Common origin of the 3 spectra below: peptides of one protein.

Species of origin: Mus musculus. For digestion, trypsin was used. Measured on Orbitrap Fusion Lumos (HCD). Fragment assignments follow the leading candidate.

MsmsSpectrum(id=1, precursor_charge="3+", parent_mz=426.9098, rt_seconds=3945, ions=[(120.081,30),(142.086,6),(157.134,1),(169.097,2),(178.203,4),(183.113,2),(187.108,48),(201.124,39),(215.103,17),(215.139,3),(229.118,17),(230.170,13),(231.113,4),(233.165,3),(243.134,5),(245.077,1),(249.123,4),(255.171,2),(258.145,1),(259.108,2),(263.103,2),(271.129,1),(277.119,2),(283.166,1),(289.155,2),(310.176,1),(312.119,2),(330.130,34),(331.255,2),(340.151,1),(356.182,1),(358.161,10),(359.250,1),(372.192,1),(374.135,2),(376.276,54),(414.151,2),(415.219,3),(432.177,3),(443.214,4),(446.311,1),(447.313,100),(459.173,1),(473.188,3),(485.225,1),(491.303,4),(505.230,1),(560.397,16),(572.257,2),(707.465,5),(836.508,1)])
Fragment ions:
376.276  y1 +K(tmt)
447.313  y2 +A
560.397  y3 +L
707.465  y4 +F
836.508  y5 +E
215.103  b2 +DV
330.130  b3 +D
443.214  b4 +L
572.257  b5 +E
359.250  y1-NH3
312.119  b3-H2O
187.108  a2
415.219  a4
201.124  internal DL-CO
215.139  internal LE-CO
229.118  internal DL
243.134  internal LE
249.123  internal EF-CO
259.108  internal EF-H2O
277.119  internal EF
340.151  internal DLE-H2O
358.161  internal DLE
505.230  internal DLEF
120.081  immonium F
230.170  cleaved tag
Peptide: DVDLEFLAK(tmt) - very strong, 99%

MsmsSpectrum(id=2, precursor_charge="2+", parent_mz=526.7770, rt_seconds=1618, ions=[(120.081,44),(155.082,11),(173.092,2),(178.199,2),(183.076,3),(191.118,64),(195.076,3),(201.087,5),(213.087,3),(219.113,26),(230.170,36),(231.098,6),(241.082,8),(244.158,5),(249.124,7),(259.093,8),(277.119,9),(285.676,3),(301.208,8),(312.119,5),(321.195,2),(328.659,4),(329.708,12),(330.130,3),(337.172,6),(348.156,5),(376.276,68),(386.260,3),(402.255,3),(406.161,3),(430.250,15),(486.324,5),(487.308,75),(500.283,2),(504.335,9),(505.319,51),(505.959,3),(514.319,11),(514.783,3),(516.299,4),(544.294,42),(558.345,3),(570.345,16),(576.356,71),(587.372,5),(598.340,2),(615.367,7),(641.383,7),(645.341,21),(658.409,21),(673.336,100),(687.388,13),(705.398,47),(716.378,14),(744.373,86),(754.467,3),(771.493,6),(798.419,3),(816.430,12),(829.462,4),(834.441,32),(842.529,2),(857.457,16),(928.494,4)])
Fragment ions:
376.276  y1 +K(tmt)
505.319  y2 +E
576.356  y3 +A
705.398  y4 +E
834.441  y5 +E
219.113  b2 +AF
348.156  b3 +E
487.308  y2-H2O
558.345  y3-H2O
687.388  y4-H2O
816.430  y5-H2O
191.118  a2
173.092  internal EA-CO
183.076  internal EA-H2O
201.087  internal EA
231.098  internal EE-CO
241.082  internal EE-H2O
249.124  internal FE-CO
259.093  internal EE
277.119  internal FE
312.119  internal EEA-H2O
330.130  internal EEA
406.161  internal FEE
120.081  immonium F
230.170  cleaved tag
Peptide: AFEEAEK(tmt) - very strong, 98%

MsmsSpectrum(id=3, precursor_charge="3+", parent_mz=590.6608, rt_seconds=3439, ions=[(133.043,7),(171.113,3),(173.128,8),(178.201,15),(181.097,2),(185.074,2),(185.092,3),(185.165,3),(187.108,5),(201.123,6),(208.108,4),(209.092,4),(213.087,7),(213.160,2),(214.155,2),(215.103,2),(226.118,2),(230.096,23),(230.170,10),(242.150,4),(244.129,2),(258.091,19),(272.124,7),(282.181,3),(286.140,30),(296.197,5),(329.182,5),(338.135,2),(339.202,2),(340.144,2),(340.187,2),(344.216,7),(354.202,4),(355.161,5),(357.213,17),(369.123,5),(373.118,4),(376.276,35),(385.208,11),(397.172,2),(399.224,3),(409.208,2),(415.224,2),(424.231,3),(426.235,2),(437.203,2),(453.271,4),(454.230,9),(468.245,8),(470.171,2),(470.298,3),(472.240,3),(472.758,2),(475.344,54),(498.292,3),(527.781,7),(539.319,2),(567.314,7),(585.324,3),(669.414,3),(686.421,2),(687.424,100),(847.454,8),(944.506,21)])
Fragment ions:
376.276  y1 +K(tmt)
475.344  y2 +V
687.424  y4 +PD
344.216  y4 2+
847.454  y5 +C(cam)
424.231  y5 2+
944.506  y6 +P
472.758  y6 2+
171.113  b2 +LG
286.140  b3 +D
385.208  b4 +V
498.292  b5 +I
585.324  b6 +S
669.414  y4-H2O
415.224  y5-H2O 2+
527.781  y7-H2O 2+
567.314  b6-H2O
357.213  a4
470.298  a5
173.128  internal IS-CO
185.092  internal PD-CO
185.165  internal VI-CO
187.108  internal DV-CO
201.123  internal IS
213.087  internal PD
213.160  internal VI
214.155  internal IQ-CO
215.103  internal DV
226.118  internal QP
230.096  internal PC(cam)-CO
242.150  internal IQ
258.091  internal PC(cam)
272.124  internal GDV
329.182  internal SIQ
339.202  internal IQP
373.118  internal C(cam)PD
426.235  internal SIQP
470.171  internal PC(cam)PD
133.043  immonium C(cam)
230.170  cleaved tag
Peptide: LGDVISIQPC(cam)PDVK(tmt) - very strong, 99%

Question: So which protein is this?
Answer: Transitional endoplasmic reticulum ATPase (Vcp, Q01853).

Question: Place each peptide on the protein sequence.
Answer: LGDVISIQPCPDVK (96-109), AFEEAEK (289-295), DVDLEFLAK (669-677).

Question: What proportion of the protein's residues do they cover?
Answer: Sequence coverage is 4% (30 of 806 residues).